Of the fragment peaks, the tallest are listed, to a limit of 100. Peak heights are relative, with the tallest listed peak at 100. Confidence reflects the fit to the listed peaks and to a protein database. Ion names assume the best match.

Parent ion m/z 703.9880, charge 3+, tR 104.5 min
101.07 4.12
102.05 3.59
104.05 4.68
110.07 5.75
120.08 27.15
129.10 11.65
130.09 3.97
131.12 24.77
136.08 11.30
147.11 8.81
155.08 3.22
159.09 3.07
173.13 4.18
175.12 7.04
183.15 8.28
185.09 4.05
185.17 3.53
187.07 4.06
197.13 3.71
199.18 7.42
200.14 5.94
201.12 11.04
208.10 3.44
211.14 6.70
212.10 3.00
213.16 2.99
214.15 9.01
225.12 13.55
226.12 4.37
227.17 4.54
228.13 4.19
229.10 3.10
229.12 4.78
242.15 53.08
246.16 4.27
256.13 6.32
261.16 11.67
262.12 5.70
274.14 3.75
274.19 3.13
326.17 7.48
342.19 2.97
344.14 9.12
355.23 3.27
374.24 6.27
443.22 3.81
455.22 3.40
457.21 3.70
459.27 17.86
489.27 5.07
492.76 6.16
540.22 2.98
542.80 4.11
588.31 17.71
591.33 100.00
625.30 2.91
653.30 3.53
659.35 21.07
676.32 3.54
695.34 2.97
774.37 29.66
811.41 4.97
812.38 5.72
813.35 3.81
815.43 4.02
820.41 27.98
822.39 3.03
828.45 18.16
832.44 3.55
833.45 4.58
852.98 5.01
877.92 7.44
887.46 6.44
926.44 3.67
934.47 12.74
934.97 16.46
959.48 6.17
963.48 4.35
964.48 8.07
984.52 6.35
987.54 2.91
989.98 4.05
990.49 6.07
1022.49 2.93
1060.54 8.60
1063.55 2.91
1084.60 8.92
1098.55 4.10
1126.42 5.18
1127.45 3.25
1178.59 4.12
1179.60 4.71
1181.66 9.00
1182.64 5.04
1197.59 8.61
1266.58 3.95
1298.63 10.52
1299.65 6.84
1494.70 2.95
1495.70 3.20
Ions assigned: y1 +R 175.12, y2 +V 274.19, y4 +GQ 459.27, y5 +E 588.31, y6 +A 659.35, y7 +D 774.37, y8 +L 887.46, y9 +P 984.52, y9++ 492.76, y11 +GG 1098.55, b3 +GGF 262.12, b5 +YD 540.22, b6 +L 653.30, b11 1126.42, a6 625.30, int. GGP 212.10, int. PLD 326.17, int. DLD 344.14, imm. Q 101.07, imm. E 102.05, imm. F 120.08, imm. Y 136.08
Leading candidate: GGFYDLDDEGGPLDAEGQVR (85%)
Chemical formula: C90H132N24O35 | Monoisotopic mass: 2108.9287 Da | Precursor error: +6.4 ppm | Matched intensity: 25% | Bonds covered: 12 of 19 | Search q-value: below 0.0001 | Observed mass: 2108.942 Da

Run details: Peptides were produced with trypsin as the protease. The measurements used Orbitrap Exploris 480 as the mass spectrometer and HCD for fragmentation.